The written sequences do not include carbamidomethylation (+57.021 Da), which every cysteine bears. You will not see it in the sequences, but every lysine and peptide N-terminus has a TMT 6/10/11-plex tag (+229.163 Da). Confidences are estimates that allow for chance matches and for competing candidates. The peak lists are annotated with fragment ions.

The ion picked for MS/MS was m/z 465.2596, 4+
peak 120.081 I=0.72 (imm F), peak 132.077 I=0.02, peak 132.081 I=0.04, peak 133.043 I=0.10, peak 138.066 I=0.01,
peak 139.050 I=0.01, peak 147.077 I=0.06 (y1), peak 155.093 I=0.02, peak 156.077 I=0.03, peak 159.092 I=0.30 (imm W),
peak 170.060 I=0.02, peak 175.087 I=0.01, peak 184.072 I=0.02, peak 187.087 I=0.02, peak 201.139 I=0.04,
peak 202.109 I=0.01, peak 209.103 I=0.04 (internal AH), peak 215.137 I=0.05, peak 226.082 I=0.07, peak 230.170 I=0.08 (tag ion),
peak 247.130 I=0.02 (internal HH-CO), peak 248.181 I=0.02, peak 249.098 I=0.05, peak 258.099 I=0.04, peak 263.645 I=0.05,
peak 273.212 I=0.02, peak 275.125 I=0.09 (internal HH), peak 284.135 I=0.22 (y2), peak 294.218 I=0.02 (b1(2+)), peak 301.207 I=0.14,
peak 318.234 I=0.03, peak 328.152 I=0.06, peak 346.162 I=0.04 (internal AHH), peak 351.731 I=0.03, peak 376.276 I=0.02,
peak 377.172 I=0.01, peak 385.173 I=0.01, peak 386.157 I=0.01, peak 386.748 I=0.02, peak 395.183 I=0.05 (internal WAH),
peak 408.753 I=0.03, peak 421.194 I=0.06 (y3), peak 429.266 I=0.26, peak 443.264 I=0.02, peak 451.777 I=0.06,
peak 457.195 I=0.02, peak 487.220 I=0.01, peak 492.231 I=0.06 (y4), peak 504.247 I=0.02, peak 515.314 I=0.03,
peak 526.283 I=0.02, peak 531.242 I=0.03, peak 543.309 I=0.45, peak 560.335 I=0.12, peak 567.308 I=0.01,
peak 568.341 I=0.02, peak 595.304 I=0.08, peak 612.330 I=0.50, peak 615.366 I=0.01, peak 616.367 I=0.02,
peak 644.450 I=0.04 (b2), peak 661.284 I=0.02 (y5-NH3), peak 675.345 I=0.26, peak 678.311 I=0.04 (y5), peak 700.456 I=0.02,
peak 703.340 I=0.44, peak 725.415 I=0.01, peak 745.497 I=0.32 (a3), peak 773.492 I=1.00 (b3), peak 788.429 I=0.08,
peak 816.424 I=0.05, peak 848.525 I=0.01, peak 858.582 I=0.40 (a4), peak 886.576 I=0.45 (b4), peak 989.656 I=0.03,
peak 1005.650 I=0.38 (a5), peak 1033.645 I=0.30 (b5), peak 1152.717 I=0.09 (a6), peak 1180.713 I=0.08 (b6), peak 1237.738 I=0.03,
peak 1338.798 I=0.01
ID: KGELFFWAHHQ [99%]
Mods: only the fixed ones; Chemical formula: C84[13C]8H130N20[15N]2O19; Share of listed intensity explained: 57%; Neutral mass: 1857.009 Da

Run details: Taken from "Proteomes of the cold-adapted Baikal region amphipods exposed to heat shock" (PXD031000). Recorded for this sample: organism: Eulimnogammarus cyaneus; material: whole body; mixed conditions: heat shock (24.6 °C, 24 h), control 6 °C before and after exposition, pooled reference. Protein cleavage by trypsin. MS/MS acquired on Q Exactive. Note that fragments of known charge are reported as if singly charged.